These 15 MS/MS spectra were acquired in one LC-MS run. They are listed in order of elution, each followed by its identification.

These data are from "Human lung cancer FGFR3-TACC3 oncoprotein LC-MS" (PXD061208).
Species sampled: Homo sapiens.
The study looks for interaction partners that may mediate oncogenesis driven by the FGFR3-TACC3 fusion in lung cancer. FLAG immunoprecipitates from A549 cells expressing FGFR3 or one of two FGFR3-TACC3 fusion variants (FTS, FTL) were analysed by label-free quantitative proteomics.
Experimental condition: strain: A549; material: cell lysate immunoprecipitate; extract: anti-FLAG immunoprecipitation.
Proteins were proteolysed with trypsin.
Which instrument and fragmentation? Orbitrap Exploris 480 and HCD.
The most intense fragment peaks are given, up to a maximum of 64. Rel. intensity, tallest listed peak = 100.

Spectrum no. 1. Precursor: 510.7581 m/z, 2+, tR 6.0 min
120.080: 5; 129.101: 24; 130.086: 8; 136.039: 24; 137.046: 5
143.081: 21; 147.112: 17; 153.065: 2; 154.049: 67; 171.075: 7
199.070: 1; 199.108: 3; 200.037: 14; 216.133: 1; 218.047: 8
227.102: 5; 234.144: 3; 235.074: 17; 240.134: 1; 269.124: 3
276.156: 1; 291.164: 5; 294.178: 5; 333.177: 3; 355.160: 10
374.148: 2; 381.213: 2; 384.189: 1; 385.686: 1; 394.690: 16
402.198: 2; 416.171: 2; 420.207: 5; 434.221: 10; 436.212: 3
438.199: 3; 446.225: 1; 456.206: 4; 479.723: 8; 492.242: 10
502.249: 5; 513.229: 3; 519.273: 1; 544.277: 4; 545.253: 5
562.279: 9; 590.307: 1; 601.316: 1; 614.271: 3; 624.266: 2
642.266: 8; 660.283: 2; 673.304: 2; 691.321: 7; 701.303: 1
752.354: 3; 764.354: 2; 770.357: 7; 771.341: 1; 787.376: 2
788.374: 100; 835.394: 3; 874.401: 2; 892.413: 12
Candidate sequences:
- KGAC[+71.0371]AVEGSK 90%
Ions assigned: 129.101 y1-H2O, 147.112 y1, 892.413 y9, 130.086 y1-NH3, 770.357 b8-NH3, 502.249 b5, 291.164 y3, 420.207 y4, 234.144 y2, 835.394 y8, 438.199 y9-NH3^2+, 764.354 y7, 874.401 b9, 402.198 y4-H2O, 787.376 b8, 216.133 y2-H2O, 240.134 b3-NH3, 519.273 y5, 590.307 y6, 601.316 b6
Likely also present: SM[Oxidation]PEQTGEK (2+), giving 235.074 b2, 333.177 y3, 434.221 y4, 562.279 y5, 691.321 y6, 788.374 y7

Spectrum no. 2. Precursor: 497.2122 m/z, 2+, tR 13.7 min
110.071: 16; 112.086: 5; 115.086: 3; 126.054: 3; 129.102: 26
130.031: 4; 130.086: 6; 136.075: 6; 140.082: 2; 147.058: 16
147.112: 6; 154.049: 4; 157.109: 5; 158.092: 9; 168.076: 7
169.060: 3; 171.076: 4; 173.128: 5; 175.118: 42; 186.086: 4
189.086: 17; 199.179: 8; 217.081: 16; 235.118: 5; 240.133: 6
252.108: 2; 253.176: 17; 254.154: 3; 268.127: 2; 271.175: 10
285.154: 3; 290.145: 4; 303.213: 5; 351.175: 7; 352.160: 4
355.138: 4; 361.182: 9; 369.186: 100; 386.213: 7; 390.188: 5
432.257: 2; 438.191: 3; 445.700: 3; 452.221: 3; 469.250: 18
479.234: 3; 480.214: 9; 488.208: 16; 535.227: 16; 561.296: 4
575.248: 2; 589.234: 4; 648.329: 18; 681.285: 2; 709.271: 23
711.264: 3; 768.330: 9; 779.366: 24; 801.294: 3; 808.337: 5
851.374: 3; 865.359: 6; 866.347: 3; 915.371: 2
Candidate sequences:
- QGVC[+71.0371]C[+71.0371]ADR 90%
Ions assigned: 175.118 y1, 709.271 y5, 488.208 prec-H2O^2+, 535.227 y4, 158.092 a2, 361.182 y3, 168.076 b2-H2O, 865.359 y7, 112.086 imm. R-NH3, 157.109 y1-H2O, 808.337 y6, 186.086 b2, 290.145 y2, 355.138 y5^2+, 169.060 b2-NH3, 801.294 b7-H2O, 285.154 b3, 268.127 b3-NH3

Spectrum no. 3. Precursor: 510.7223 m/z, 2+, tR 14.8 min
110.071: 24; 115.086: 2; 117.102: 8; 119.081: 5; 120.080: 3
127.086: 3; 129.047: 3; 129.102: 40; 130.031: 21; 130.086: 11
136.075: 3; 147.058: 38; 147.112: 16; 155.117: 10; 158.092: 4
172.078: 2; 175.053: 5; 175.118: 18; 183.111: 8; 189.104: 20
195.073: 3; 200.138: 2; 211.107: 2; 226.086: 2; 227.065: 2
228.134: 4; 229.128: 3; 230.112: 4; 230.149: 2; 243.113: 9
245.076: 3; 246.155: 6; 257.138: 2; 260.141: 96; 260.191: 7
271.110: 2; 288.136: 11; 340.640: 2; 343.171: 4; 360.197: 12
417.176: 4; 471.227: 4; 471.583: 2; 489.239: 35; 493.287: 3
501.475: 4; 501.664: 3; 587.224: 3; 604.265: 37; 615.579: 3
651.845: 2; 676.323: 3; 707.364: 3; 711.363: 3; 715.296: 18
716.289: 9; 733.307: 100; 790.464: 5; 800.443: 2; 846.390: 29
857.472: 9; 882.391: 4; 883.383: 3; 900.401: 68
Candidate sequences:
- C[+71.0371]LEDENAR 90%
Ions assigned: 733.307 y6, 260.141 a2, 147.058 a1, 604.265 y5, 489.239 y4, 846.390 y7, 175.118 y1, 715.296 y6-H2O, 360.197 y3, 288.136 b2, 246.155 y2, 158.092 y1-NH3, 417.176 b3, 471.227 y4-H2O, 343.171 y3-NH3, 245.076 int. ED, 229.128 y2-NH3, 227.065 int. ED-H2O

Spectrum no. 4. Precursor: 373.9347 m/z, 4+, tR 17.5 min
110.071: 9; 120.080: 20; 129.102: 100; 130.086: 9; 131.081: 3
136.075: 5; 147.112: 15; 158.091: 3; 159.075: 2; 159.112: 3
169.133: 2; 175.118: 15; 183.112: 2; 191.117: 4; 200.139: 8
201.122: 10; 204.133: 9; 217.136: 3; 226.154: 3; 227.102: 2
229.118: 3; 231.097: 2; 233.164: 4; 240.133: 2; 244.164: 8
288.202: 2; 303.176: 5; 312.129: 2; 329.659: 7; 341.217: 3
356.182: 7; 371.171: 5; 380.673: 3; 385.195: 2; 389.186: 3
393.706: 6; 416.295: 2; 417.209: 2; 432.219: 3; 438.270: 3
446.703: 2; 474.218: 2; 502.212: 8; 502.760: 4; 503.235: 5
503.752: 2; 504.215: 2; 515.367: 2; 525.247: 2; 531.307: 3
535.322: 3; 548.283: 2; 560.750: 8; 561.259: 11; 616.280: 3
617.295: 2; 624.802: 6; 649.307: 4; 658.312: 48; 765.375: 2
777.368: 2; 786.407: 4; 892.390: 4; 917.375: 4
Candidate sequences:
- IMKDLDQC[+71.0371]RDGK 90%
Ions assigned: 129.102 y1-H2O, 147.112 y1, 130.086 y1-NH3, 204.133 y2, 560.750 y9^2+, 624.802 y10^2+, 503.235 y8^2+, 892.390 y7, 649.307 y5, 380.673 y6-NH3^2+, 389.186 y6^2+, 217.136 a2, 777.368 y6, 446.703 y7^2+
Likely also present: IFAKPEEQR (3+), giving 175.118 y1, 303.176 y2, 432.219 y3, 561.259 y4, 658.312 y5, 786.407 y6

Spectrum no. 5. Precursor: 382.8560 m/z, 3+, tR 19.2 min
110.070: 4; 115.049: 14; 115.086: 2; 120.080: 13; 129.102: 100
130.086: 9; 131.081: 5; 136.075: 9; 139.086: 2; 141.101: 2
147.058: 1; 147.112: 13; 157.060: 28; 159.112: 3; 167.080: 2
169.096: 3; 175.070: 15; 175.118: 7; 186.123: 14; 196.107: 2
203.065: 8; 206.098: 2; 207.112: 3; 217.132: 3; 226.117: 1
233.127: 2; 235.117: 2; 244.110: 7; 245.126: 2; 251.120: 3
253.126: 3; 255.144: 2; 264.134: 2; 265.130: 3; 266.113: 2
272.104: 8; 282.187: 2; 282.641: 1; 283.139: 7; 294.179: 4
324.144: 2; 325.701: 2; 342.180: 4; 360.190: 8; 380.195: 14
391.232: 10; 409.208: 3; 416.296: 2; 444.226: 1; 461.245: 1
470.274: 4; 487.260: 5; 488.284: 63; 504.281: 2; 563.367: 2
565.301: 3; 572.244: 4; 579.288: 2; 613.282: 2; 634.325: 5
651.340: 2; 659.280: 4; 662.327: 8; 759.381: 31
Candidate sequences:
- SDGKPC[+71.0371]PPFK 90%
Ions assigned: 129.102 y1-H2O, 488.284 y4, 759.381 y6, 175.070 a2, 380.195 y6^2+, 120.080 imm. F, 147.112 y1, 391.232 y3, 130.086 y1-NH3, 203.065 b2, 662.327 y5, 294.179 y2, 470.274 y4-H2O, 342.180 int. PPF, 659.280 b6

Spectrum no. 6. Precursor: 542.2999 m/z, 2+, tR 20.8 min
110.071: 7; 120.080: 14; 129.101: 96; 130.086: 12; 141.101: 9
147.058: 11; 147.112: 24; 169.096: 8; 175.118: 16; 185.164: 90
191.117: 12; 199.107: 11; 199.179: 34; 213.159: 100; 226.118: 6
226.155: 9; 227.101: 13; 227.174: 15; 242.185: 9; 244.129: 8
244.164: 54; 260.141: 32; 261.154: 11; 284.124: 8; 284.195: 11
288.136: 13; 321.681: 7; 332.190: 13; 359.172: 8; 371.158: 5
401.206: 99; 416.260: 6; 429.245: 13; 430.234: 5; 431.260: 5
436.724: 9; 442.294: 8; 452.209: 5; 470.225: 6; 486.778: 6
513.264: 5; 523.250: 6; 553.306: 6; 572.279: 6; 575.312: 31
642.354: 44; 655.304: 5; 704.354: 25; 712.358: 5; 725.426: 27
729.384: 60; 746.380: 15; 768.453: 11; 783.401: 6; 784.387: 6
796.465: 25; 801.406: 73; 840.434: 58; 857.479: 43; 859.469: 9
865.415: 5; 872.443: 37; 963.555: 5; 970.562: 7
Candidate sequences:
- C[+71.0371]LAPIRDPK 90%
Ions assigned: 129.101 y1-H2O, 840.434 b7, 244.164 y2, 260.141 a2, 725.426 y6, 796.465 y7, 147.112 y1, 288.136 b2, 130.086 y1-NH3, 147.058 a1, 226.155 y2-H2O, 359.172 b3
Likely also present: ILKSPEIQR (2+), giving 175.118 y1, 227.174 b2, 416.260 y3, 642.354 y5, 729.384 y6, 857.479 y7, 970.562 y8

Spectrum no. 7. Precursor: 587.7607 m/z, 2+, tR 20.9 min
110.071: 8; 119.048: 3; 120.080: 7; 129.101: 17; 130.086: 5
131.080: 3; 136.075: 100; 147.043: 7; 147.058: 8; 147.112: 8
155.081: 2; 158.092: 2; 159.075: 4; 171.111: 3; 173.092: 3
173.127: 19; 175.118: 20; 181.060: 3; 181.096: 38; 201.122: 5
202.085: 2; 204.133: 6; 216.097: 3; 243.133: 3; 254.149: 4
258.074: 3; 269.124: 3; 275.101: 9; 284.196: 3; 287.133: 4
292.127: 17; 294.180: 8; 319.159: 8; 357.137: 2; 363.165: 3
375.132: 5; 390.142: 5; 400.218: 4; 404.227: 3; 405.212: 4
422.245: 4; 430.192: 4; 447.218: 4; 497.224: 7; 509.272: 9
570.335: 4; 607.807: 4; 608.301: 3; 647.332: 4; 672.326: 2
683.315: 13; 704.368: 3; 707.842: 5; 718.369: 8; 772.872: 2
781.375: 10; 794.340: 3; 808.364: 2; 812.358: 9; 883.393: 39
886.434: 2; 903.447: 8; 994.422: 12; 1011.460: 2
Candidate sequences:
- YQAEC[+71.0371]SQFK 90%
Ions assigned: 136.075 imm. Y, 883.393 y7, 292.127 b2, 129.101 y1-H2O, 683.315 y5, 994.422 y8-NH3, 275.101 b2-NH3, 812.358 y6, 509.272 y4, 147.112 y1, 294.180 y2, 120.080 imm. F, 497.224 y8-H2O^2+, 130.086 y1-NH3, 390.142 int. C[+71.0371]SQ, 375.132 int. AEC[+71.0371], 405.212 y3-NH3, 794.340 y6-H2O, 363.165 b3, 216.097 int. SQ, 404.227 y3-H2O, 1011.460 y8

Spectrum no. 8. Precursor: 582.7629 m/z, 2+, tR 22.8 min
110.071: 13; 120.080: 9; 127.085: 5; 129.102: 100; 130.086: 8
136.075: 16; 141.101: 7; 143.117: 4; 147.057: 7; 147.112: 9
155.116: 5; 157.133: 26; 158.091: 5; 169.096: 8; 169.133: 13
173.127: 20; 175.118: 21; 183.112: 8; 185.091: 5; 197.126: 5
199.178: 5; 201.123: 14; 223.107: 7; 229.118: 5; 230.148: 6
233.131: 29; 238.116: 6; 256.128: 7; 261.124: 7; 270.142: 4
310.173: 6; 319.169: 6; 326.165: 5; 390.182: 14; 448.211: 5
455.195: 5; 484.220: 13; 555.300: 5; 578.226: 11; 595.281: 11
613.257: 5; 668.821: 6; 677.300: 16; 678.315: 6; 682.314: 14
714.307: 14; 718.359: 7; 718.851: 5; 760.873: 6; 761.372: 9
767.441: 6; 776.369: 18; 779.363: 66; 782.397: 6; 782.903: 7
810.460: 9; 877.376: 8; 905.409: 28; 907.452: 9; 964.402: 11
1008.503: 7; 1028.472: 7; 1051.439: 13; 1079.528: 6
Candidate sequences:
- LSSYTEC[+71.0371]YK 90%
Ions assigned: 129.102 y1-H2O, 173.127 a2, 136.075 imm. Y, 714.307 y5, 201.123 b2, 1051.439 y8, 484.220 y3, 964.402 y7, 147.112 y1, 183.112 b2-H2O, 877.376 y6, 130.086 y1-NH3, 310.173 y2, 613.257 y4, 270.142 b3-H2O

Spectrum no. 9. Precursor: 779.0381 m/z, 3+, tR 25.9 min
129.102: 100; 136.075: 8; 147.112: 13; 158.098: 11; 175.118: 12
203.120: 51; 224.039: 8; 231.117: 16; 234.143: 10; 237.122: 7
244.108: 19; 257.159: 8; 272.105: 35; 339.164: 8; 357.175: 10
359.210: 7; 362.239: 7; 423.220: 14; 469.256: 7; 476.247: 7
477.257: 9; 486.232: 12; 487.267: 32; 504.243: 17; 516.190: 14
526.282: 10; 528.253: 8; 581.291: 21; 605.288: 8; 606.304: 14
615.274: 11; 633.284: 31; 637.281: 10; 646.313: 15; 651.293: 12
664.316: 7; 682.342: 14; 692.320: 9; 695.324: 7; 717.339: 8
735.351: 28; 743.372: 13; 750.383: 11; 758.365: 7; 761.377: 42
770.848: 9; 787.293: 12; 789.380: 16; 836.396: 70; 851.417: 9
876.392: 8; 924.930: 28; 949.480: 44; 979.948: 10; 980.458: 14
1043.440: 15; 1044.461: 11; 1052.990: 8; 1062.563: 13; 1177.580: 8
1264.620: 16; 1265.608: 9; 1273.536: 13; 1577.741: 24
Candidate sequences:
- MVKQPC[+71.0371]PSESDIITEEDKSK 90%
Ions assigned: 129.102 y1-H2O, 836.396 y7, 203.120 a2, 949.480 y8, 272.105 int. PC[+71.0371], 487.267 b4, 924.930 y16^2+, 735.351 y6, 1577.741 y14, 244.108 int. PC[+71.0371]-CO, 789.380 y14^2+, 1264.620 y11, 231.117 b2, 606.304 y5, 980.458 y17-NH3^2+, 516.190 int. PSESD, 147.112 y1, 1062.563 y9, 1273.536 b11, 637.281 b11^2+, 979.948 y17-H2O^2+, 234.143 y2, 1177.580 y10, 876.392 y15^2+, 717.339 y6-H2O, 1052.990 y18^2+, 257.159 int. KQ, 469.256 b4-H2O, 758.365 b6, 362.239 y3, 359.210 b3

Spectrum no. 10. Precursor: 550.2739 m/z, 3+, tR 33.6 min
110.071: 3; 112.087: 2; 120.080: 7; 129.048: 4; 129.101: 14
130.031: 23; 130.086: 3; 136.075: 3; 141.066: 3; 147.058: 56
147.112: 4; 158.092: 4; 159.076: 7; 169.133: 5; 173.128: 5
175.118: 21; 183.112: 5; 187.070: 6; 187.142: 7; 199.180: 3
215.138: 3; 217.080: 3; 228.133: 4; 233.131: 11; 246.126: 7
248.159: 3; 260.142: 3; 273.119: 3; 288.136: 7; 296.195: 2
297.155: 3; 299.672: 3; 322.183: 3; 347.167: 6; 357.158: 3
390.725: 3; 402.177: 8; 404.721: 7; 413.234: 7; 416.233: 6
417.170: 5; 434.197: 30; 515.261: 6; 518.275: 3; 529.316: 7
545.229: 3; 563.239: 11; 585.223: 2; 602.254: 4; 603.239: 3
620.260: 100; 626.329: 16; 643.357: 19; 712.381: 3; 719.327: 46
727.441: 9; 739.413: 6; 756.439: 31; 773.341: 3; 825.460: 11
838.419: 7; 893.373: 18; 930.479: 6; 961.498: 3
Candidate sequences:
- KLC[+71.0371]LNIC[+71.0371]VGESGDR 90%
Ions assigned: 620.260 y6, 719.327 y7, 756.439 b6, 434.197 y4, 175.118 y1, 643.357 b5, 893.373 y8, 626.329 b5-NH3, 563.239 y5, 402.177 int. C[+71.0371]LN, 159.076 int. GE-CO, 288.136 int. LC[+71.0371], 529.316 b4, 347.167 y3, 416.233 b3, 930.479 b7, 515.261 int. LC[+71.0371]LN, 739.413 b6-NH3, 187.070 int. GE, 417.170 y4-NH3, 602.254 y6-H2O, 158.092 y1-NH3, 228.133 int. LN, 603.239 y6-NH3, 273.119 y2-NH3, 322.183 b5^2+, 545.229 y5-H2O, 260.142 int. LC[+71.0371]-CO, 217.080 int. ES, 112.087 imm. R-NH3

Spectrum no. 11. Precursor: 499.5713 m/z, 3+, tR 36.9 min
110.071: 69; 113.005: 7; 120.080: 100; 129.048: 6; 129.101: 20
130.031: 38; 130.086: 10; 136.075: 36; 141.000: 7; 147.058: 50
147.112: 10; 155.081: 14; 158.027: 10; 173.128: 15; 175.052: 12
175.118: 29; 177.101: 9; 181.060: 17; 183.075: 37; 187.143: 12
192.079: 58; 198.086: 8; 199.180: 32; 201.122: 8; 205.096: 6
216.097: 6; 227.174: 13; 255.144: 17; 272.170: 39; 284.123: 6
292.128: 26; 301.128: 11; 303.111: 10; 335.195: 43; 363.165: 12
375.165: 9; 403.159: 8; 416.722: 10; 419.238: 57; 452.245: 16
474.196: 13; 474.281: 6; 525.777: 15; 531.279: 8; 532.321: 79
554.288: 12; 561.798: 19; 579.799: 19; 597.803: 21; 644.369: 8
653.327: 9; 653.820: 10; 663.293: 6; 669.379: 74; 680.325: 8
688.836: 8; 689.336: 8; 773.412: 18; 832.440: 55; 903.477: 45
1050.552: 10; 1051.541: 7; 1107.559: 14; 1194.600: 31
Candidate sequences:
- C[+71.0371]QSGFAYHLFPR 90%
Ions assigned: 120.080 imm. F, 532.321 y4, 669.379 y5, 110.071 imm. H, 419.238 y3, 832.440 y6, 147.058 a1, 903.477 y7, 335.195 y5^2+, 272.170 y2, 136.075 imm. Y, 1194.600 y10, 175.118 y1, 292.128 int. SGF, 597.803 y10^2+, 255.144 y2-NH3, 452.245 y7^2+, 525.777 y8^2+, 1107.559 y9, 474.196 b8-H2O^2+, 554.288 y9^2+, 363.165 int. SGFA, 301.128 int. YH, 303.111 b2, 1050.552 y8, 416.722 y6^2+, 177.101 int. GF-CO, 198.086 int. QS-H2O, 205.096 int. GF, 216.097 int. QS

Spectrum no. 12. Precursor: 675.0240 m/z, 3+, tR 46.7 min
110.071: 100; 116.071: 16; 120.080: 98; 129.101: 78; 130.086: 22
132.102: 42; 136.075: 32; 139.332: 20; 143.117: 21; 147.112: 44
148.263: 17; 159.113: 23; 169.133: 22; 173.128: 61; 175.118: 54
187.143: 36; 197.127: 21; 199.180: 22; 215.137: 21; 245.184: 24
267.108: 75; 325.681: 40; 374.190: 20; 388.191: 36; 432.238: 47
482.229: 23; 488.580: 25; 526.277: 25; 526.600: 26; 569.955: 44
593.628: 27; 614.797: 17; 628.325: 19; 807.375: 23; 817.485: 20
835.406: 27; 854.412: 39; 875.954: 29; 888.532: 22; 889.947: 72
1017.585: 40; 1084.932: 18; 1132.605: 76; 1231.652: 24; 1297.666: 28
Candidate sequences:
- HESKPVNVDEATRLMALL 99%
Ions assigned: 110.071 imm. H, 1132.605 y10, 267.108 b2, 889.947 b16^2+, 132.102 y1, 1017.585 y9, 854.412 b15^2+, 388.191 b7-NH3^2+, 1231.652 y11, 245.184 y2, 482.229 b4, 888.532 y8, 817.485 y7

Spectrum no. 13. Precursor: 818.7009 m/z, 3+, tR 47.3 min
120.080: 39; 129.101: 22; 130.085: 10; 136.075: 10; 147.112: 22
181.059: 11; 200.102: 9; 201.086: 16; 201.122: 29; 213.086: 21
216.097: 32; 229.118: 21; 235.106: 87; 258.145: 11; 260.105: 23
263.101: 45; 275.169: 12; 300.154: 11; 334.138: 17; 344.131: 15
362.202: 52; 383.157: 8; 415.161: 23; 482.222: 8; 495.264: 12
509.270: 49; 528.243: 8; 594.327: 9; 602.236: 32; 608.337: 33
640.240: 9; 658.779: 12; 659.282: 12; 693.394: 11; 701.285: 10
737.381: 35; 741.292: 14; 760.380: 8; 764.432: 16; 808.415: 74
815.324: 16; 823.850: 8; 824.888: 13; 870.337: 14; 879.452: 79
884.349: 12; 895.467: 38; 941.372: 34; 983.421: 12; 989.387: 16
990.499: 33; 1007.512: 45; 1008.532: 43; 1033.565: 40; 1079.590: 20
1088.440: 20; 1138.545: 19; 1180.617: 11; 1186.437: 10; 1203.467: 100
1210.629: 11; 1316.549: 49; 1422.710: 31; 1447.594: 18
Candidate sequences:
- DFAETHNC[+71.0371]VDLMQAAEVFSQK 90%
Ions assigned: 1203.467 b10, 235.106 a2, 879.452 y8, 808.415 y7, 362.202 y3, 509.270 y4, 1316.549 b11, 263.101 b2, 1007.512 y9, 120.080 imm. F, 737.381 y6, 608.337 y5, 602.236 b10^2+, 216.097 int. SQ, 201.122 int. DL-CO, 260.105 int. MQ, 129.101 y1-H2O, 147.112 y1, 229.118 int. DL, 1088.440 b9, 1138.545 y10, 1447.594 b12, 334.138 b3, 815.324 b7, 201.086 int. AE, 659.282 b11^2+ 13C, 658.779 b11^2+, 275.169 y2, 258.145 y2-NH3, 300.154 int. AEV, 130.085 y1-NH3, 1186.437 b10-NH3, 701.285 b6, 200.102 int. QA, 823.850 b14^2+

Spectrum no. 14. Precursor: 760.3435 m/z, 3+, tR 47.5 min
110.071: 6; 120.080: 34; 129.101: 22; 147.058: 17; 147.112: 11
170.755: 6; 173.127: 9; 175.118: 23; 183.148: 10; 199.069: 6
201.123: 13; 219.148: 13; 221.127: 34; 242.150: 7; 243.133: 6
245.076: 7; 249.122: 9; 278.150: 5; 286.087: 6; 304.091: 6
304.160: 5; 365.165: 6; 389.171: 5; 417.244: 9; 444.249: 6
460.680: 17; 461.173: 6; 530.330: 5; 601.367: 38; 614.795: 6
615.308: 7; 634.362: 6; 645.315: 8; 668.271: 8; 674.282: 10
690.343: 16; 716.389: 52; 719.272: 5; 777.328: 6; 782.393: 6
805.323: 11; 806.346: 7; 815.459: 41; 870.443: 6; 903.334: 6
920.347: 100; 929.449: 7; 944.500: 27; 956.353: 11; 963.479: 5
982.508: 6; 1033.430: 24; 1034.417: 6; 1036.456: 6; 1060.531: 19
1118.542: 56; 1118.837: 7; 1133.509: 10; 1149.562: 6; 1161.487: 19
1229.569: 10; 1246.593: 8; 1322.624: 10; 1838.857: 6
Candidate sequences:
- SNDRNSMDIQC[+71.0371]EVDALLER 90%
Ions assigned: 920.347 b8, 1118.542 y9, 716.389 y6, 815.459 y7, 601.367 y5, 944.500 y8, 1033.430 b9, 175.118 y1, 1161.487 b10, 460.680 b8^2+, 805.323 b7, 1229.569 y10-NH3, 674.282 b6, 417.244 y3, 1246.593 y10, 668.271 b11^2+, 242.150 int. IQ, 243.133 int. LE, 614.795 y10-H2O^2+, 777.328 a7, 530.330 y4, 304.160 y2

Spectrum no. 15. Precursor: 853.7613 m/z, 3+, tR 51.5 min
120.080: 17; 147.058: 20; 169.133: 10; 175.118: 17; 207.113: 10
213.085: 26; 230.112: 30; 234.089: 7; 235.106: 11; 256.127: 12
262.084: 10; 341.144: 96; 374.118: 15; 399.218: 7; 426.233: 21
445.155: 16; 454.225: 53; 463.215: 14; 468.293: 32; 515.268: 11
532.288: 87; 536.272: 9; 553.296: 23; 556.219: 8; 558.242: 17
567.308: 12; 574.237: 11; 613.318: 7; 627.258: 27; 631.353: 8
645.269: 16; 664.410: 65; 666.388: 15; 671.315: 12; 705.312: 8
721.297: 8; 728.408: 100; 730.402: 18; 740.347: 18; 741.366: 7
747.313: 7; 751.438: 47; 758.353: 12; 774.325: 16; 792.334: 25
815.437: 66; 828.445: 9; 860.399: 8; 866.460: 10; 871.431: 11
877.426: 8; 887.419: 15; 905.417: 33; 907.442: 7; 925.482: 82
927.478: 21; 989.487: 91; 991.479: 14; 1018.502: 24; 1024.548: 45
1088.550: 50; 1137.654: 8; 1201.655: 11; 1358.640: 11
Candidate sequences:
- FSLDEEAILPDQIVC[+71.0371]SPVPM[+15.9949]LR 90%
Ions assigned: 728.408 y6, 341.144 int. PDQ, 989.487 y8, 532.288 y4, 925.482 y8-CH4SO, 815.437 y7, 664.410 y6-CH4SO, 454.225 int. LPDQ, 1088.550 y9, 751.438 y7-CH4SO, 1024.548 y9-CH4SO, 905.417 b8, 213.085 int. PD, 792.334 b7, 1018.502 b9, 553.296 int. PDQIV, 120.080 imm. F, 175.118 y1, 774.325 b7-H2O, 445.155 int. DEEA, 374.118 int. DEE, 463.215 b4, 1358.640 b12, 235.106 b2, 207.113 a2, 262.084 int. C[+71.0371]S, 536.272 y9-NH3^2+, 877.426 a8, 721.297 b6, 631.353 y5, 399.218 y7-H2O^2+, 234.089 int. C[+71.0371]S-CO